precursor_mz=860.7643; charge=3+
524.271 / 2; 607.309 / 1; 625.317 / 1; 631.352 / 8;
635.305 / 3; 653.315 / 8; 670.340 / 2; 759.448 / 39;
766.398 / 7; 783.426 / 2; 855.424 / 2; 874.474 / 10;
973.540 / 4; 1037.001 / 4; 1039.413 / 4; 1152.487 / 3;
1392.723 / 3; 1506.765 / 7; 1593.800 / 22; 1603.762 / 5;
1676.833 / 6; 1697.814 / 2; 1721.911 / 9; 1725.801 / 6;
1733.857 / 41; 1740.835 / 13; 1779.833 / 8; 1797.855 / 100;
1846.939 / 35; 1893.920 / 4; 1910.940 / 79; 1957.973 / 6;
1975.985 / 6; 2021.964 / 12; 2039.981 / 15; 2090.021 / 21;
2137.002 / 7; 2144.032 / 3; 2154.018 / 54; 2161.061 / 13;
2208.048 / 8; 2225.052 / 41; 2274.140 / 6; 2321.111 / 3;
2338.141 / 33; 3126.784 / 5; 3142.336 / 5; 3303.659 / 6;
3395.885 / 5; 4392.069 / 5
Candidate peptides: {"LEIANELGM(+15.99)SNYQQVDKGNLTAR": "firm"}
Modifications: oxidation on M9; Monoisotopic mass: 2579.2650 Da; Bonds covered: 14 of 22; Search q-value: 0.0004; Species: Clostridioides difficile; Stretches of unproven order: L1-E2, Y12-Q14, G18-R23
Peak annotations: 631.352 [y6], 759.448 [y7], 874.474 [y8], 973.540 [y9], 1392.723 [y12], 1506.765 [y13], 1593.800 [y14], 1740.835 [y15], 1797.855 [y16], 1910.940 [y17], 2039.981 [y18], 2154.018 [y19], 2225.052 [y20], 2338.141 [y21], 670.340 [b6], 783.426 [b7], 1676.833 [y15-CH4SO], 1733.857 [y16-CH4SO], 1779.833 [y16-H2O], 1846.939 [y17-CH4SO], 1893.920 [y17-NH3], 1975.985 [y18-CH4SO], 2021.964 [y18-H2O], 2090.021 [y19-CH4SO], 2137.002 [y19-NH3], 2161.061 [y20-CH4SO], 2208.048 [y20-NH3], 2274.140 [y21-CH4SO], 2321.111 [y21-NH3], 524.271 [b5-NH3], 653.315 [b6-NH3], 766.398 [b7-NH3]

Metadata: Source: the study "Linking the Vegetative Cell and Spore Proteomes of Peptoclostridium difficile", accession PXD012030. Taxon: Clostridioides difficile 630. Experimental condition: strain: 630; method: 15N metabolic labelling; ZIC-HILIC fractionation; nanoLC FT-ICR MS/MS. Enzymatic digestion was performed using trypsin.